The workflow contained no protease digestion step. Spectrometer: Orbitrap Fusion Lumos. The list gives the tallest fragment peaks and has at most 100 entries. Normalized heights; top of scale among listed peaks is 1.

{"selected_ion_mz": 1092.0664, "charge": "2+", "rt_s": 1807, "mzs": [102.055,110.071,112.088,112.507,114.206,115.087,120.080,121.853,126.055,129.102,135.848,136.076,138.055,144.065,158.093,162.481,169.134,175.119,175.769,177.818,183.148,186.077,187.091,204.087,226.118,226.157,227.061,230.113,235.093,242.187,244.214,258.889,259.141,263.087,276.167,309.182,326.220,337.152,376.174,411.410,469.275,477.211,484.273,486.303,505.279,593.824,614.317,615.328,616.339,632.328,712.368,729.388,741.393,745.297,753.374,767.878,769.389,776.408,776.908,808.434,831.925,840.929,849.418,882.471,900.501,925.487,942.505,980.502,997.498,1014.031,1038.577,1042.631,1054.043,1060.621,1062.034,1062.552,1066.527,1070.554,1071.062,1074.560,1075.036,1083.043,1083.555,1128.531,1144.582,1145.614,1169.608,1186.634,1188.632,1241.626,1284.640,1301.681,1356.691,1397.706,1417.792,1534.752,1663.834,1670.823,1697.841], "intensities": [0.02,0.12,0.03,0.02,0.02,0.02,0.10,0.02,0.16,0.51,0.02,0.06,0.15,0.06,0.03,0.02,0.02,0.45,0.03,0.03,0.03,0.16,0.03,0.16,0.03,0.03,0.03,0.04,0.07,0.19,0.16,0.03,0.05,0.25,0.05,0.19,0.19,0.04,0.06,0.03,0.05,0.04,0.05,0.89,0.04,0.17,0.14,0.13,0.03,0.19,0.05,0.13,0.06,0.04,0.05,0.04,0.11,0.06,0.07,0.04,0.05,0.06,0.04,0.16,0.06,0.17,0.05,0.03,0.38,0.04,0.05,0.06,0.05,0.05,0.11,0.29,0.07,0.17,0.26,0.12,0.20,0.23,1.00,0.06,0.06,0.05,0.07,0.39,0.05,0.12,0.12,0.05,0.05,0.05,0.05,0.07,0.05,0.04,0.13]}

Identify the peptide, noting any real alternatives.
MMLKQHLDMIGRNEPITR (99%)

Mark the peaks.
175.12 is y1, 276.17 is y2, 486.30 is y4, 729.39 is y6, 942.51 is y8, 1186.63 is y10, 593.82 is y10²⁺, 1301.68 is y11, 776.41 is y13²⁺, 263.09 is b2, 376.17 is b3, 632.33 is b5, 769.39 is b6, 882.47 is b7, 997.50 is b8, 1128.53 is b9, 1241.63 is b10, 1697.84 is b14, 849.42 is b14²⁺, 158.09 is y1-NH3, 259.14 is y2-NH3, 469.28 is y4-NH3, 712.37 is y6-NH3, 925.49 is y8-NH3, 1038.58 is y9-NH3, 1169.61 is y10-NH3, 1284.64 is y11-NH3, 1397.71 is y12-NH3, 831.93 is y14-NH3²⁺, 614.32 is b5-H2O, 235.09 is a2, 741.39 is a6, 1083.04 is p-H2O²⁺, 1083.56 is p-NH3²⁺, 242.19 is internal LK, 102.06 is imm E, 110.07 is imm H, 112.09 is imm R-NH3, 776.91 is y13²⁺ 13C

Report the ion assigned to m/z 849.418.
The ion b14²⁺ gives the peak at m/z 849.418; it corresponds to the first 14 residues (MMLKQHLDMIGRNE), charge 2+.

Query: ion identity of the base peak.
Peak m/z 1083.555 -> p-NH3²⁺: the whole peptide after loss of ammonia.

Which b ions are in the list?
b2, b3, b5, b6, b7, b8, b9, b10 and b14.